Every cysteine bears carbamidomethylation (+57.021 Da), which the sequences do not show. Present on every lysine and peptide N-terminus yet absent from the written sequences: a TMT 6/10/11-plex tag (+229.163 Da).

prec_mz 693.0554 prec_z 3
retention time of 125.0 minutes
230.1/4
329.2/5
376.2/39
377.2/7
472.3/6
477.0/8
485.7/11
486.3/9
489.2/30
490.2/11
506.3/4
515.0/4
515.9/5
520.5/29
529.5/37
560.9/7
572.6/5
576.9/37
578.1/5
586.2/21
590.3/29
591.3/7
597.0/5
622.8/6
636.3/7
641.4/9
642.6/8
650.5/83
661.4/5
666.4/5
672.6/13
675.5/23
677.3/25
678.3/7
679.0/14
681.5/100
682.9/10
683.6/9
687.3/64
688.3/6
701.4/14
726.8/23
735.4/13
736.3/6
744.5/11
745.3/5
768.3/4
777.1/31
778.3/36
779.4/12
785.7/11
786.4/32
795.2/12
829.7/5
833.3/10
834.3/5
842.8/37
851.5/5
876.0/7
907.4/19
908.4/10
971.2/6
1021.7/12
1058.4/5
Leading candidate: VFWGNHSLETSTIK [0.99]
Mods: only the fixed ones | Molecular formula: C90[13C]8H151N21[15N]2O26 | Calculated monoisotopic mass: 2076.1410 Da | Error: +1.6 ppm | Bond coverage: 10 of 13 | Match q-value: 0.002 | From protein: RasGAP-activating-like protein 1 (Rasal1, Q9Z268) | Measured neutral mass: 2076.144 Da | Residues whose order the peaks leave open: F2-N5
Fragment assignments: b1 = 329.2; y1 = 376.2; y1 13C = 377.2; b6^2 = 485.7; y2 = 489.2; y2 13C = 490.2; b7^2 = 529.5; b8-18^2 = 576.9; b8^2 = 586.2; y3 = 590.3; y3 13C = 591.3; y9^2 = 622.8; b9-18^2 = 641.4; b9^2 = 650.5; y4 = 677.3; y4 13C = 678.3; p-18^3 = 687.3; b11-18^2 = 735.4; b11^2 = 744.5; y5 = 778.3; y5 13C = 779.4; b12^2 = 795.2; b5 = 833.3; b5 13C = 834.3; b13-18^2 or b13-17^2 = 842.8; b13^2 = 851.5; y6 = 907.4; y6 13C = 908.4

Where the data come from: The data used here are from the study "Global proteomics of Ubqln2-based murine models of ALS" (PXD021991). The study covers Homo sapiens and Mus musculus. Conditions of this sample: material: hippocampus; tmt channels: Ubqln2 knockout and wild type littermates mixed; method: TMT10-plex SPS-MS3, Orbitrap Fusion; fraction: 7. Protein cleavage by trypsin. Frag. method: CID. Fragment masses are of low resolution, good to about 0.5 m/z.